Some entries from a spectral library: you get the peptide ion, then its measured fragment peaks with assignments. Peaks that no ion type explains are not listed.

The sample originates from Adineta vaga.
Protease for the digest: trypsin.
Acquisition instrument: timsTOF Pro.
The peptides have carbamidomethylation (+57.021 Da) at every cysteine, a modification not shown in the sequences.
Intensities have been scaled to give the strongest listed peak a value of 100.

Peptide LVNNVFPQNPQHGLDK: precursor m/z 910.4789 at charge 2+
328.163 3 internal VNN
432.247 4 y4
441.245 7 b4
512.318 3 a5
523.290 6 b5-NH3
540.316 15 b5
569.308 5 y5
640.822 1 y11++
670.358 8 b6-NH3
687.383 8 b6
794.413 9 y7
901.459 5 prec-H2O++
908.450 3 y8
1116.558 1 y10-NH3
1133.573 33 y10
1280.640 9 y11
1388.716 2 b12
1607.793 10 y14
1706.873 2 y15
1819.946 100 prec
Confidence in the match: 99%

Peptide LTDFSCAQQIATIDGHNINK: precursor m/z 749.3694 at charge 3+
312.155 15 b3-H2O
330.166 16 b3
447.168 8 internal SCAQ
488.283 11 y4
682.363 35 y6
717.375 8 y13-H2O++
795.337 10 b7
797.392 51 y7
905.392 8 b8-H2O
910.478 21 y8
923.397 16 b8
994.499 8 y9-NH3
1011.522 62 y9
1033.435 11 b9-H2O
1051.448 25 b9
1082.560 63 y10
1195.641 21 y11
1305.690 8 y12-H2O
1306.682 12 y12-NH3
1434.746 18 y13-NH3
1451.767 23 y13
1522.803 26 y14
1682.832 35 y15
1751.843 17 y16-H2O
1769.862 78 y16
1898.908 13 y17-H2O
1916.931 41 y17
2013.944 14 y18-H2O
2031.953 100 y18
2114.992 14 y19-H2O
2133.000 63 y19
2246.092 21 prec
Confidence in the match: 99%

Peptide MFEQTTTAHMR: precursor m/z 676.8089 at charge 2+
251.122 27 a2
277.120 7 internal FE
279.117 11 b2
405.180 4 internal FEQ
408.164 4 b3
443.219 22 y3
514.258 21 y4
536.216 7 b4
597.297 4 y5-H2O
615.306 33 y5
637.261 6 b5
698.333 5 y6-H2O
699.317 6 y6-NH3
716.352 75 y6
817.398 100 y7
839.361 4 b7
927.441 17 y8-H2O
928.428 11 y8-NH3
945.459 90 y8
1029.454 5 b9-H2O
1056.486 42 y9-H2O
1074.501 60 y9
1203.571 10 y10-H2O
1221.573 27 y10
1352.608 68 prec
Confidence in the match: 99%

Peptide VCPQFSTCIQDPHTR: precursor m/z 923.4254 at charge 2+
260.108 5 b2
485.217 4 b4
510.281 16 y4
625.298 3 y5
632.288 8 b5
785.373 2 y13-NH3++
820.362 4 b7
980.406 2 b8
1026.470 3 y8
1214.557 2 y10
1586.743 58 y13
1845.841 100 prec
Confidence in the match: 99%

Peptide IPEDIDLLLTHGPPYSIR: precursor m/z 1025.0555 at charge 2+
375.242 1 y3
455.215 1 b4
570.243 1 internal PEDID
683.324 7 b6
683.901 2 y12++
732.404 7 y6
768.420 2 a7
789.425 8 y7
796.410 1 b7
909.496 3 b8
926.487 3 y8
959.995 2 y17-NH3++
1022.571 3 b9
1317.693 1 b12
1481.823 2 y13
1936.009 12 y17
2049.101 100 prec
Confidence in the match: 99%